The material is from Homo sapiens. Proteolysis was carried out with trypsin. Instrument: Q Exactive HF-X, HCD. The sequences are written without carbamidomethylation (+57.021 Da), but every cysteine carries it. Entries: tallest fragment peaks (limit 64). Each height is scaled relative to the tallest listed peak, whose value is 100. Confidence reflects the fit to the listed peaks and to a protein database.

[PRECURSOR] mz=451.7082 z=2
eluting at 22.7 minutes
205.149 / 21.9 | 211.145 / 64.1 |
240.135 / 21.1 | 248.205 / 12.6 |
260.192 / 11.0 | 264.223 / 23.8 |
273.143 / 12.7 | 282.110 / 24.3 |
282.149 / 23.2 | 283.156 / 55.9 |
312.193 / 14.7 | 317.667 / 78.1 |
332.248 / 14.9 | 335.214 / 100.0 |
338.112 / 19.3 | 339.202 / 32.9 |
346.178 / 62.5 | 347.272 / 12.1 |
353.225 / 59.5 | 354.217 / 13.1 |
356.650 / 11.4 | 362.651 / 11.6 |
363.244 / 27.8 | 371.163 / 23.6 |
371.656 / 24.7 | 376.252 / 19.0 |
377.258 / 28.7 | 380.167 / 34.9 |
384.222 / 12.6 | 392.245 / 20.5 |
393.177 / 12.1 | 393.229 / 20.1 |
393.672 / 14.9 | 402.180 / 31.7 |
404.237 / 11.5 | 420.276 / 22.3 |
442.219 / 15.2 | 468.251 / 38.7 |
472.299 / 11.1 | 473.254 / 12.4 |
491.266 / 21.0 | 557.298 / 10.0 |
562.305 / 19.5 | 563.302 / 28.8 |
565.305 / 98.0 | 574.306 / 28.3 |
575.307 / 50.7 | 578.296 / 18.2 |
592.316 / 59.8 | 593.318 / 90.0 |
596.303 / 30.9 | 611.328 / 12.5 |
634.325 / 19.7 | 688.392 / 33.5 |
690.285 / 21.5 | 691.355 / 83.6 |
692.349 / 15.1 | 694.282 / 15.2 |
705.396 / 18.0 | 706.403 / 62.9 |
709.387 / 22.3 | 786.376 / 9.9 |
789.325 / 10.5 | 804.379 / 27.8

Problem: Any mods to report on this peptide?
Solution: Yes, specifically phosphorylation on S3 and a heavy SILAC label on R8.

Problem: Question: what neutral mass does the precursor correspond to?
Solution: Neutral mass = 2 × (m/z − 1.00728) = 901.402 Da.

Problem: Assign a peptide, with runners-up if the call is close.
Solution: LGS(+79.97)PDATR(+6.02)
Confidence: secure

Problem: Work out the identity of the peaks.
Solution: b3-H3PO4 = 240.135, y5++ = 283.156, y6-H3PO4++ = 317.667, y3-H2O = 335.214, b3 = 338.112, y7-H3PO4++ = 346.178, y3 = 353.225, y4 = 468.251, y5 = 565.305, y6-H3PO4 = 634.325, y7 = 789.325

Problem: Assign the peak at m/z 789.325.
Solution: m/z 789.325 represents y7, namely the last 7 residues (GSPDATR), charge 1+.

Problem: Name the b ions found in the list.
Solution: b3.